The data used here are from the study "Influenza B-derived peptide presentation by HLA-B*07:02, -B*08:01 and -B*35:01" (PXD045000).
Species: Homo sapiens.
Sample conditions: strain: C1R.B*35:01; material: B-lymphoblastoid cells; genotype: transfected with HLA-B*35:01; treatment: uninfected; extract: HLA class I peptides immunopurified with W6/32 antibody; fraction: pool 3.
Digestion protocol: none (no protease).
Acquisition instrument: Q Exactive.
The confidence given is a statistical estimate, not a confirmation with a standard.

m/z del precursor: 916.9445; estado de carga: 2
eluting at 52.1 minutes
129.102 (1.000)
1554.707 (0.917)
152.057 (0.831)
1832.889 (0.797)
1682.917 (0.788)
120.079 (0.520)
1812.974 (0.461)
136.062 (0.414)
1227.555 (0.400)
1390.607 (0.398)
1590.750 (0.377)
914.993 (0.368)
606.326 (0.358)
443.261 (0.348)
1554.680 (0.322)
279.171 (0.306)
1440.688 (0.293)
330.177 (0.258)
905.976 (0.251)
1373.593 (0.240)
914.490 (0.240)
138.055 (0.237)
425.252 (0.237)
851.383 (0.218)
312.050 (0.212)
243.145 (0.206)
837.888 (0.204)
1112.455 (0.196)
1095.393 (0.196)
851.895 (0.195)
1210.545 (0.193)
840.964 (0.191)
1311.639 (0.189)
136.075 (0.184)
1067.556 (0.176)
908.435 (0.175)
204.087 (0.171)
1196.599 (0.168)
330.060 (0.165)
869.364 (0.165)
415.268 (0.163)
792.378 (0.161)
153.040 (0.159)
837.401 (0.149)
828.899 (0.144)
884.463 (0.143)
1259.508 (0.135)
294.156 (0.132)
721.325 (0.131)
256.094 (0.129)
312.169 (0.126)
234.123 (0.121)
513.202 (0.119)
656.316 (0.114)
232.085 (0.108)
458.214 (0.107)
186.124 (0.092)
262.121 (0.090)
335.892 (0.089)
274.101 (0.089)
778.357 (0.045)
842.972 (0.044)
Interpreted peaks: b(14) = 1554.707, Imm-F = 120.079, y(10) = 1227.555, y(11) = 1390.607, y(13) = 1590.750, b(6) = 606.326, b(5) = 443.261, y(2) = 279.171, b(13) = 1440.688, b(4) = 330.177, y(11)-17 = 1373.593, b(5)-18 = 425.252, b(15)^2 = 851.383, b(3) = 243.145, y(10)-17 = 1210.545, b(12) = 1311.639, Imm-Y = 136.075, b(10) = 1067.556, precursor-17^2 = 908.435, b(11) = 1196.599, a(5) = 415.268, b(8) = 792.378, b(4)-18 = 312.169, int. NF-28 = 234.123, b(12)^2 = 656.316, int. GK = 186.124, int. NF = 262.121
Possible sequences:
* GGKSIYGEKFEDENFI, probability 99%
Modified residues: none
Monoisotopic mass: 1831.8628 Da
Matched intensity: 44%
Source protein: Peptidyl-prolyl cis-trans isomerase A (PPIA, P62937)
Organism: Homo sapiens
Precursor neutral mass: 1831.874 Da
Stretches of unproven order: G1-K3, G7-E8, K9-F10